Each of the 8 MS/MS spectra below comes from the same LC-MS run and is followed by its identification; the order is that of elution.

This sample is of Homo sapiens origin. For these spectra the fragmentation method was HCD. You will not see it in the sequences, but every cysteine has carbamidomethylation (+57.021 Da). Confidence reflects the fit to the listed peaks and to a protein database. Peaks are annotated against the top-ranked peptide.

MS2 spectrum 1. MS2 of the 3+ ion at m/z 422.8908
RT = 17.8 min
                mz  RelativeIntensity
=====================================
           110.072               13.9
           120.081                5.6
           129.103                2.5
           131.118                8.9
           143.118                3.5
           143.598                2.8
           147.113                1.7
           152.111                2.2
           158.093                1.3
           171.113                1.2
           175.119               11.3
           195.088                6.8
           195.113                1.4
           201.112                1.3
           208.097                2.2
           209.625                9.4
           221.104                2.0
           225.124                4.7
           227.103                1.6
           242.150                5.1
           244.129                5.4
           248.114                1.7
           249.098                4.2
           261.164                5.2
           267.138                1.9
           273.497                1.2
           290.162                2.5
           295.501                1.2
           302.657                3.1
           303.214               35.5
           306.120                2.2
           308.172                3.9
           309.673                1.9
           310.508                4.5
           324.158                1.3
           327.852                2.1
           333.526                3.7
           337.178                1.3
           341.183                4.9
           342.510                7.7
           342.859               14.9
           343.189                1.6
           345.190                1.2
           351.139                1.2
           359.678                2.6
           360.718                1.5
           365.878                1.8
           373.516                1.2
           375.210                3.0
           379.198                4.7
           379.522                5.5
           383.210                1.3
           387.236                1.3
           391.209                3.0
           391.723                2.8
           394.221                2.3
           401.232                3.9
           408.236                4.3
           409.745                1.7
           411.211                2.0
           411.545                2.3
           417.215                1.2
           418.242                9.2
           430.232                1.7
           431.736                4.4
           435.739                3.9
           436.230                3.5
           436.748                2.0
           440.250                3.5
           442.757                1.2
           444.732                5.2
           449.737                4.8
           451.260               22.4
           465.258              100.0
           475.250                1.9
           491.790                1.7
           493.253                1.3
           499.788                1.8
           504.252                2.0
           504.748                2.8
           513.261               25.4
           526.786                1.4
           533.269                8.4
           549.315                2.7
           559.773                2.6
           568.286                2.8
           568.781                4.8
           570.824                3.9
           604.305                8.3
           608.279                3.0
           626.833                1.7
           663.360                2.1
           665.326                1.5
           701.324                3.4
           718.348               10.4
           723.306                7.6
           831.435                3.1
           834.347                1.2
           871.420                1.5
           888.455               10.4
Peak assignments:
mz,ion
175.12,y1 +R
303.21,y2 +K
152.11,y2++
418.24,y3 +D
209.63,y3++
533.27,y4 +D
267.14,y4++
604.31,y5 +A
302.66,y5++
718.35,y6 +N
359.68,y6++
831.44,y7 +I
888.46,y8 +G
444.73,y8++
513.26,y9++ +H
342.51,y9+++
242.15,b2 +LQ
436.23,b4 +HG
549.32,b5 +I
663.36,b6 +N
158.09,y1-NH3
143.60,y2-NH3++
201.11,y3-NH3++
701.32,y6-NH3
871.42,y8-NH3
504.25,y9-H2O++
504.75,y9-NH3++
568.29,y10-H2O++
568.78,y10-NH3++
225.12,b2-NH3
408.24,a4
417.22,parent-NH3+++
308.17,internal-HGI
110.07,imm H
Matches:
#1 LQHGINADDKR (high, 99%)
Mods: none
Mass error: +2.3 ppm
Bond coverage: 9 of 10
Residues the ladder does not order: L1-Q2

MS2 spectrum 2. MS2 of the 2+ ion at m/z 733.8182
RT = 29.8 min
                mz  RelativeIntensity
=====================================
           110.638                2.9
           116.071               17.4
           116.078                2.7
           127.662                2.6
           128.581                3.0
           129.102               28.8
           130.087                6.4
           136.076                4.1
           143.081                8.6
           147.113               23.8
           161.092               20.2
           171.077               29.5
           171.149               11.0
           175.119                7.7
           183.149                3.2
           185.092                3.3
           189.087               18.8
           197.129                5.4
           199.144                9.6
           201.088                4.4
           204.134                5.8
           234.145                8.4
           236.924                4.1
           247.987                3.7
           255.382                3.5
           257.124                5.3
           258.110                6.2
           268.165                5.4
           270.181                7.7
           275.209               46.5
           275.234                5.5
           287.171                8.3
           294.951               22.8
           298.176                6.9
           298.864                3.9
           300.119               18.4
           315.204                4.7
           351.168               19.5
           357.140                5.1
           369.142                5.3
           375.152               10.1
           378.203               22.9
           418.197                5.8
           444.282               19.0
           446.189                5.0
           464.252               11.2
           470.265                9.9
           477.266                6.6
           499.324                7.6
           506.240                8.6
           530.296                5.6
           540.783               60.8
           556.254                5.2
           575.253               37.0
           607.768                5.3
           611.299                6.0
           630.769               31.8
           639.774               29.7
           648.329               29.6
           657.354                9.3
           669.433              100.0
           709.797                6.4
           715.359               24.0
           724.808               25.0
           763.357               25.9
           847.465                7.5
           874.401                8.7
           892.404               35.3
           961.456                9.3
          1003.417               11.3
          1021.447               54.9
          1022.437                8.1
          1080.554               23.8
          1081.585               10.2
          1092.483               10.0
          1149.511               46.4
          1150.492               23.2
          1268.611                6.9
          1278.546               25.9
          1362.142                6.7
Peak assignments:
mz,ion
147.11,y1 +K
275.21,y2 +K
477.27,y4 +SD
648.33,y6 +GN
763.36,y7 +N(+0.98)
892.40,y8 +E
1021.45,y9 +E
1092.48,y10 +A
1149.51,y11 +G
575.25,y11++
1278.55,y12 +E
639.77,y12++
189.09,b2 +ST
375.15,b4 +EG
446.19,b5 +A
129.10,y1-H2O
130.09,y1-NH3
874.40,y8-H2O
630.77,y12-H2O++
171.08,b2-H2O
300.12,b3-H2O
357.14,b4-H2O
161.09,a2
418.20,a5
724.81,parent-H2O++
201.09,internal-AE
258.11,internal-EGA
Matches:
#1 STEGAEEN(+0.98)GNSDKK (high, 99%)
Mods: deamidation on N8
Mass error: +3.4 ppm
Bond coverage: 10 of 13
Residues the ladder does not order: S1-T2, G9-N10, S11-D12

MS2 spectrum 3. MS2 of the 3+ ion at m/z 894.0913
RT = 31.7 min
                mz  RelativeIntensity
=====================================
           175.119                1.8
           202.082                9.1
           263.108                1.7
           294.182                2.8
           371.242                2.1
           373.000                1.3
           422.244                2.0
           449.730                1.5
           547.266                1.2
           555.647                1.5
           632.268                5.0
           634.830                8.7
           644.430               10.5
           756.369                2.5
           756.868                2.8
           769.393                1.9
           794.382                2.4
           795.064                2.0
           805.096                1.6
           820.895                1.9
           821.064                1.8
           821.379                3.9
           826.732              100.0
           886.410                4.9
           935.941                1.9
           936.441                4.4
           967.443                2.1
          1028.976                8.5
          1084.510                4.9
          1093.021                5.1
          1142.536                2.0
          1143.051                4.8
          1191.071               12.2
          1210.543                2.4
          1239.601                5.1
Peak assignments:
mz,ion
175.12,y1 +R
371.24,y3 +PV
634.83,y12++
756.37,y15++ +GAD
820.90,y16++ +E
886.41,y17++ +M
935.94,y18++ +V
1028.98,y20++ +GE
1093.02,y21++ +Q
1142.54,y22++ +V
1191.07,y23++ +P
794.38,y23+++
1239.60,y24++ +P
826.73,y24+++
202.08,b2 +SN
1084.51,y21-NH3++
294.18,internal-PPV
756.87,y15++ M+1
936.44,y18++ M+1
Matches:
#1 SNPPVQGEVMEGADNQGAGEQGRPVR with an M+1 precursor (fairly high, 90%)
Mods: none
Bond coverage: 12 of 25
Residues the ladder does not order: S1-N2, G7-E8, G12-D14, N15-R23, P24-V25

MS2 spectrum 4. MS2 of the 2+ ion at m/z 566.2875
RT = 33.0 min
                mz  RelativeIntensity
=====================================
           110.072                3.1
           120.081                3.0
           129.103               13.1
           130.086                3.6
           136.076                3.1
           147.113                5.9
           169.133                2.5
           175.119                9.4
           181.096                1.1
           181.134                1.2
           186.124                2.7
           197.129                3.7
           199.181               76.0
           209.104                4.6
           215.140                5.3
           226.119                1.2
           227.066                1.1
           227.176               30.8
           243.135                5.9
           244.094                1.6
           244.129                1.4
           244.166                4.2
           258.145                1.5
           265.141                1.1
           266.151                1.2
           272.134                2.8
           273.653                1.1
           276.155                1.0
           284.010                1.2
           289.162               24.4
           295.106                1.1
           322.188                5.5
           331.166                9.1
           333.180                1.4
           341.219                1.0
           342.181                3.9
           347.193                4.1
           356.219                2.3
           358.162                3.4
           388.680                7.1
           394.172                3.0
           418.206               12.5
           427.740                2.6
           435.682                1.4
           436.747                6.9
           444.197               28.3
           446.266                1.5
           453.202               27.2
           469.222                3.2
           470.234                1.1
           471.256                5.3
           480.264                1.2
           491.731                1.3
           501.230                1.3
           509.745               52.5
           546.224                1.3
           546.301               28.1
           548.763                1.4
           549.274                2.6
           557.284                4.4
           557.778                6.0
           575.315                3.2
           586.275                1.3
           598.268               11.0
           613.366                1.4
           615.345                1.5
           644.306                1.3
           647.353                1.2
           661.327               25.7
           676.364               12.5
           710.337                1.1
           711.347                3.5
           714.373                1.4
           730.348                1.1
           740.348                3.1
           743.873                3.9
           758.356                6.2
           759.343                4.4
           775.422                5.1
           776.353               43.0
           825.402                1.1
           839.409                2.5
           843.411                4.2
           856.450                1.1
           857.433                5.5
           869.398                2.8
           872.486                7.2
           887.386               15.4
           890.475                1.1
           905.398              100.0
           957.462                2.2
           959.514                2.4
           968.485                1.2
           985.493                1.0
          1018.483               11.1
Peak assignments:
mz,ion
175.12,y1 +R
289.16,y2 +N
418.21,y3 +E
546.30,y4 +K
273.65,y4++
661.33,y5 +D
331.17,y5++
776.35,y6 +D
388.68,y6++
905.40,y7 +E
453.20,y7++
1018.48,y8 +L
509.75,y8++
227.18,b2 +LL
356.22,b3 +E
586.28,b5 +DD
714.37,b6 +K
843.41,b7 +E
957.46,b8 +N
272.13,y2-NH3
265.14,y4-NH3++
644.31,y5-NH3
887.39,y7-H2O
444.20,y7-H2O++
501.23,y8-NH3++
825.40,b7-H2O
199.18,a2
557.28,parent-H2O++
557.78,parent-NH3++
215.14,internal-LE-CO
243.14,internal-LE
244.09,internal-EN
244.13,internal-DK
258.15,internal-KE
358.16,internal-LED
Matches:
#1 LLEDDKENR (high, 99%)
Mods: none
Mass error: +3.2 ppm
Bond coverage: 8 of 8
Residues the ladder does not order: none

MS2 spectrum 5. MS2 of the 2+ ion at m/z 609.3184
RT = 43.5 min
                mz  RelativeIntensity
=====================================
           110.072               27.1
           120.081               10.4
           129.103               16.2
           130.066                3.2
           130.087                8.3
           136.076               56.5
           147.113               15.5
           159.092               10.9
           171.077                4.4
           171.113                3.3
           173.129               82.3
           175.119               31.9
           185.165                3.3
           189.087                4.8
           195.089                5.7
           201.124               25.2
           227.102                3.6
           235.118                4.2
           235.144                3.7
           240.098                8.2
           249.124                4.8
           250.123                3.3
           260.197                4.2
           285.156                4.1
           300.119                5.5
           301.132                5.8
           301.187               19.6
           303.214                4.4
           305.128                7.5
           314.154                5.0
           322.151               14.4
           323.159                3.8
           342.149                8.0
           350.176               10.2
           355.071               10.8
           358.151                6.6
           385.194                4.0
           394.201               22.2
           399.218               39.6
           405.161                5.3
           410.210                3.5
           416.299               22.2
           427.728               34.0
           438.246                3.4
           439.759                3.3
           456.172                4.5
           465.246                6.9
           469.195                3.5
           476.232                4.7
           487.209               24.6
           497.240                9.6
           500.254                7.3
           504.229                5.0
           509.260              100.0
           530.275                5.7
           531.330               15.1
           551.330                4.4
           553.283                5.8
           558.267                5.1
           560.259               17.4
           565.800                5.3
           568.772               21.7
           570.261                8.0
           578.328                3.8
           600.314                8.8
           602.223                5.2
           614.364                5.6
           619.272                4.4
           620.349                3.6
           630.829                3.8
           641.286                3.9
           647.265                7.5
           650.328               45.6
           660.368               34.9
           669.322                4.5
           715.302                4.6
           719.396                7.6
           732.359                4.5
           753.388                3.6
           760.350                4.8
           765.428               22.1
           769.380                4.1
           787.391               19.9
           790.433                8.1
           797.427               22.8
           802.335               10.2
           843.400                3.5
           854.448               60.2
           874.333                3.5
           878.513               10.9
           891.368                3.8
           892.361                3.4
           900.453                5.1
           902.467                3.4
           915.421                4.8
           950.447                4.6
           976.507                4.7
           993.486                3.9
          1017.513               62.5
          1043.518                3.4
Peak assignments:
mz,ion
175.12,y1 +R
303.21,y2 +K
416.30,y3 +I
531.33,y4 +D
660.37,y5 +E
797.43,y6 +H
399.22,y6++
854.45,y7 +G
427.73,y7++
1017.51,y8 +Y
509.26,y8++
565.80,y9++ +I
201.12,b2 +SI
558.27,b5 +YGH
802.34,b7 +ED
915.42,b8 +I
1043.52,b9 +K
500.25,y8-H2O++
173.13,a2
530.28,a5
600.31,parent-H2O++
195.09,internal-GH
358.15,internal-YGH
110.07,imm H
136.08,imm Y
Matches:
#1 SIYGHEDIKR (high, 99%)
Mods: none
Mass error: +1.8 ppm
Bond coverage: 9 of 9
Residues the ladder does not order: none

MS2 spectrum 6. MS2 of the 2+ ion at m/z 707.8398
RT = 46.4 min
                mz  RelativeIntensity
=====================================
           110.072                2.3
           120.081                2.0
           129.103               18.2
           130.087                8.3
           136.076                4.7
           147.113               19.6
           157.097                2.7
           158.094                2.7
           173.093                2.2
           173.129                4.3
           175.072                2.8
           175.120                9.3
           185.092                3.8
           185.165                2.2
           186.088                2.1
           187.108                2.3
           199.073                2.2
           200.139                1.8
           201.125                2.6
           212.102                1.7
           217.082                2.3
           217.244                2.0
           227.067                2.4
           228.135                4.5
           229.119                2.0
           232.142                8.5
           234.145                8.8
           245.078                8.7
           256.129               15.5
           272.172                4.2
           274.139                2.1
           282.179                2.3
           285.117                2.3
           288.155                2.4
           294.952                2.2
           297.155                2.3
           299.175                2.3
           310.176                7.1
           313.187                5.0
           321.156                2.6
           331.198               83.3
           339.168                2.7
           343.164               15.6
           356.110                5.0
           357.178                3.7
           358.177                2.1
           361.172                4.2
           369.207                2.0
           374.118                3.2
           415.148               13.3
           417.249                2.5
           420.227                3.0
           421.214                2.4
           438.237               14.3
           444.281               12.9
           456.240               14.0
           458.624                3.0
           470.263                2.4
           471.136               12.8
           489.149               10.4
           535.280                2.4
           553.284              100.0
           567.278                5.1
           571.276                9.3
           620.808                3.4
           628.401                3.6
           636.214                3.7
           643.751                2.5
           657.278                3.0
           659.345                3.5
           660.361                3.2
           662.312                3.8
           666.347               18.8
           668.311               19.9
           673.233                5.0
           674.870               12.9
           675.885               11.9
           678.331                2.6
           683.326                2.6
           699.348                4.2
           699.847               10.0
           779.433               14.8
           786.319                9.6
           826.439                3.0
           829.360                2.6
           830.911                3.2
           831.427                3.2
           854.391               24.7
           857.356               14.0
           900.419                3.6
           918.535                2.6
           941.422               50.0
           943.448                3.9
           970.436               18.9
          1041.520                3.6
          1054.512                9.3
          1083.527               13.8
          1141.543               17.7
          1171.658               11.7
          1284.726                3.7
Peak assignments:
mz,ion
175.12,y1 +R
232.14,y2 +G
553.28,y5 +PSH
668.31,y6 +D
854.39,y7 +W
941.42,y8 +S
1054.51,y9 +L
1141.54,y10 +S
571.28,y10++
620.81,y11++ +V
175.07,b2 +SS
274.14,b3 +V
361.17,b4 +S
158.09,y1-NH3
535.28,y5-H2O
256.13,b3-H2O
343.16,b4-H2O
288.16,internal-SLS
110.07,imm H
Matches:
#1 SSVSLSWDPSHGR (high, 99%)
Mods: none
Mass error: +1.0 ppm
Bond coverage: 9 of 12
Residues the ladder does not order: P9-H11

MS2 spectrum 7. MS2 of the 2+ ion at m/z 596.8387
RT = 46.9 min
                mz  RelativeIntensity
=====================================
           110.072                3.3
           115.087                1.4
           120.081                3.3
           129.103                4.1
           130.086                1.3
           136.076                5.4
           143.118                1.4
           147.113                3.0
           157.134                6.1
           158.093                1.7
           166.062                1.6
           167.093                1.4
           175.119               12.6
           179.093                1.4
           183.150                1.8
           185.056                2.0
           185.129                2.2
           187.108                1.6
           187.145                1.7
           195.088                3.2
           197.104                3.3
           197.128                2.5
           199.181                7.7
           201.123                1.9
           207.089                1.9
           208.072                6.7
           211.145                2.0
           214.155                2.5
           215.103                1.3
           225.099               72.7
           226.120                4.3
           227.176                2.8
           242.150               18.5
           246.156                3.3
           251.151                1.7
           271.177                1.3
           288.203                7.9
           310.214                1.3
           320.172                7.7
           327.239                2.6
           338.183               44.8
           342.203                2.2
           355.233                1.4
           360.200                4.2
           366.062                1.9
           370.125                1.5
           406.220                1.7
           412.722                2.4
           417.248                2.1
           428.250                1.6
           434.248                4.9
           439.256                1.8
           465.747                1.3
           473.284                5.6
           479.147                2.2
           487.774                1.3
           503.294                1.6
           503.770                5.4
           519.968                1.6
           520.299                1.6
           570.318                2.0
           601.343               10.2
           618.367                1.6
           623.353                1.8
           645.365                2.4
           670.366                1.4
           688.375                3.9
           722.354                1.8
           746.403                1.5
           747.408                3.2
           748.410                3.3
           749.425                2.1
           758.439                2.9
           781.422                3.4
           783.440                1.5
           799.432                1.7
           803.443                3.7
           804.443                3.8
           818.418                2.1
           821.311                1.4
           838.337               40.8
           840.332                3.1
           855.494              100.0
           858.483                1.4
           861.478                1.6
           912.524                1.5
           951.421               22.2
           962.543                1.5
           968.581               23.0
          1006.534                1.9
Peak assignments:
mz,ion
175.12,y1 +R
288.20,y2 +L
417.25,y3 +E
758.44,y6 +LVE
855.49,y7 +P
428.25,y7++
968.58,y8 +L
225.10,b2 +SH
338.18,b3 +L
158.09,y1-NH3
271.18,y2-NH3
207.09,b2-H2O
320.17,b3-H2O
197.10,a2
183.15,internal-LP-CO
211.15,internal-LP
251.15,internal-HL
310.21,internal-PLV
342.20,internal-LVE
439.26,internal-PLVE
110.07,imm H
Matches:
#1 SHLPLVEELR (high, 99%)
Mods: none
Mass error: +1.4 ppm
Bond coverage: 6 of 9
Residues the ladder does not order: S1-H2, L5-E7

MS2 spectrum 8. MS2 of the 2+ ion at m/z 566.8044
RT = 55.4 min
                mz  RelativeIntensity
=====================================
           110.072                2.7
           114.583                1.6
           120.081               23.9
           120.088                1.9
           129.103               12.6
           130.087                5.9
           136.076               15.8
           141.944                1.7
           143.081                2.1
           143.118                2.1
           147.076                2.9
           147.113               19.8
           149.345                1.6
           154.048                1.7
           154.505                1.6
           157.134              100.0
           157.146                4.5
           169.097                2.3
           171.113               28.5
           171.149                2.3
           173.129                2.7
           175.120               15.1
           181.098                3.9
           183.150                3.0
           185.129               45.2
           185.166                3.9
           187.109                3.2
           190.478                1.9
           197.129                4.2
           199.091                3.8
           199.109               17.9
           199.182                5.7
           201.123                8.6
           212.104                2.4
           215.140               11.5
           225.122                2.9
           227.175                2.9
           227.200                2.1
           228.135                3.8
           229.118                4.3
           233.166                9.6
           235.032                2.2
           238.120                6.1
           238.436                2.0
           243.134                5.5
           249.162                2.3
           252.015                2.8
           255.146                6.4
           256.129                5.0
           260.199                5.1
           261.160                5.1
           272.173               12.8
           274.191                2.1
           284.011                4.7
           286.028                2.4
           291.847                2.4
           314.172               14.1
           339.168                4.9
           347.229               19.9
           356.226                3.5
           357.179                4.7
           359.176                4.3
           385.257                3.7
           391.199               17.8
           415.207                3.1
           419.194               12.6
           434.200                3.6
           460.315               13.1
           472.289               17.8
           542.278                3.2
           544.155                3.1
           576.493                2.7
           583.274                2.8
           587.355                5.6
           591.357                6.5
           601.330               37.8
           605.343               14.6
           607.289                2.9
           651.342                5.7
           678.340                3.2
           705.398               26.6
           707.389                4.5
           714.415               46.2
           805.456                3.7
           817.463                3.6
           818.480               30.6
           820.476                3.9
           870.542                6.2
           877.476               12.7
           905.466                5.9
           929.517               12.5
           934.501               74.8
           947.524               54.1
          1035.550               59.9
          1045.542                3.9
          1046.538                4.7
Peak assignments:
mz,ion
175.12,y1 +R
272.17,y2 +P
385.26,y3 +L
472.29,y4 +S
601.33,y5 +E
714.42,y6 +I
877.48,y7 +Y
934.50,y8 +G
1035.55,y9 +T
199.11,b2 +PT
256.13,b3 +G
419.19,b4 +Y
255.15,y2-NH3
181.10,b2-H2O
238.12,b3-H2O
171.11,a2
228.14,a3
391.20,a4
136.08,imm Y
Matches:
#1 PTGYIESLPR (high, 99%)
Mods: none
Mass error: +1.6 ppm
Bond coverage: 9 of 9
Residues the ladder does not order: none